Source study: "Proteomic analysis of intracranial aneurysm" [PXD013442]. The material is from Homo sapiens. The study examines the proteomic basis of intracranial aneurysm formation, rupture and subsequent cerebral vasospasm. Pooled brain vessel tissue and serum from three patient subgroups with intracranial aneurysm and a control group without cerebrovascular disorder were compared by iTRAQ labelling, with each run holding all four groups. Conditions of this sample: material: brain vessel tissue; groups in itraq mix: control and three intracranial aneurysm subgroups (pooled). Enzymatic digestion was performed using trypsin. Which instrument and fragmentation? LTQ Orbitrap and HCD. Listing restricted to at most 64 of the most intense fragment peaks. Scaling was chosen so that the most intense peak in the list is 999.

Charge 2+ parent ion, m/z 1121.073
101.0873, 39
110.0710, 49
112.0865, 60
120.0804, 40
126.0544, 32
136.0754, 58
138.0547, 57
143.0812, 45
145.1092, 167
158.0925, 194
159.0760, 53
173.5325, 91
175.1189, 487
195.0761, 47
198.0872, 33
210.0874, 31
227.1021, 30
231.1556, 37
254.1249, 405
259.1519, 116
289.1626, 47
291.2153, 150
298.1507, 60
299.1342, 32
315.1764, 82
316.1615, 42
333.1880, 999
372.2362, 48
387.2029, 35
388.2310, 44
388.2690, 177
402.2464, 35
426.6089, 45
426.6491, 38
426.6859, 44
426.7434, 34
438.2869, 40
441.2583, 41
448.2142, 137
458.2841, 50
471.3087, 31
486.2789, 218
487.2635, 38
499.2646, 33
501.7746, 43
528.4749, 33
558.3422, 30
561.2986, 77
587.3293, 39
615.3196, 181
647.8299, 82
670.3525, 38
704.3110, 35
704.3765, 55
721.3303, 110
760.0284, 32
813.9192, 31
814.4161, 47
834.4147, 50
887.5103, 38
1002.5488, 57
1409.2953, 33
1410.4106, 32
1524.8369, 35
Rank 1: (itraq4)-NLNEK(itraq4)DYELLC(cam)LDGTR
Assignment confidence: 0.99
Modifications: an iTRAQ 4-plex tag on the N-terminus, an iTRAQ 4-plex tag on K5 and carbamidomethylation on C11 | Matched intensity: 64% | Taxon: Homo sapiens | Stretches of unproven order: Y7-E8, G14-T15
Peak assignments:
| m/z | ion |
|---|---|
| 112.0865 | immonium R-NH3 |
| 136.0754 | immonium Y |
| 145.1092 | whole tag |
| 158.0925 | y1-NH3 |
| 159.0760 | int GT |
| 175.1189 | y1 |
| 231.1556 | a1 |
| 259.1519 | b1 |
| 315.1764 | y3-H2O |
| 316.1615 | y3-NH3 |
| 333.1880 | y3 |
| 372.2362 | b2 |
| 387.2029 | int LLC(cam) |
| 388.2310 | int K(itraq4)D |
| 402.2464 | int EK(itraq4) |
| 448.2142 | y4 |
| 458.2841 | a3 |
| 486.2789 | b3 |
| 561.2986 | y5 |
| 587.3293 | a4 |
| 615.3196 | b4 |
| 647.8299 | b8++ |
| 704.3765 | b9++ |
| 721.3303 | y6 |
| 813.9192 | y12++ |
| 814.4161 | y12++ iso1 |
| 834.4147 | y7 |
| 887.5103 | b5 |
| 1002.5488 | b6 |